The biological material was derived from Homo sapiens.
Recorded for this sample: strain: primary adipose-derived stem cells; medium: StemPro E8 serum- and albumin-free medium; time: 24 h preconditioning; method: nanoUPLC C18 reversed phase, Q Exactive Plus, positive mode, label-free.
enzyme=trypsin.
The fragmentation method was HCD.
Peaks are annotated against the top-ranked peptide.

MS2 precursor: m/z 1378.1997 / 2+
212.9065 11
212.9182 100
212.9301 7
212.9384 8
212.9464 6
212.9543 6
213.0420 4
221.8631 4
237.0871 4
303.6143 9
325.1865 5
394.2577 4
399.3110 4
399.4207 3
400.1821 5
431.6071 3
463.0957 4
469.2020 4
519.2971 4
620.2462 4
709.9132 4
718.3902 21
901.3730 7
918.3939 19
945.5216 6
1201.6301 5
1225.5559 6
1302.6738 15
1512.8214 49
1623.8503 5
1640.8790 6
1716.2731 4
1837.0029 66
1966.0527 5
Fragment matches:
519.2971 → y_4
718.3902 → y_6 +AQ
945.5216 → y_8 +QV
1201.6301 → y_10 +QQ
1302.6738 → y_11 +T
1512.8214 → y_13 +PL
1640.8790 → y_14 +Q
1837.0029 → y_16 +PV
1966.0527 → y_17 +E
400.1821 → b_4
918.3939 → b_8
1623.8503 → y_14-NH3
901.3730 → b_8-NH3
1225.5559 → b_11-NH3
325.1865 → int(PVQ)
Putative peptide: NPSTNFQEPVQPLTQQQVAQMQLK as its M+1 isotope (90%)
Chemical formula: C119H192N34O39S
Intensity explained: 54%
Bonds covered: 10 of 23
Source protein: Spermidine synthase (SRM, P19623)
Neutral mass: 2754.385 Da (M+1 peak)
Order not shown by the fragments: N1-T4, N5-Q7, P9-V10, P12-L13, Q17-V18, A19-Q20, M21-K24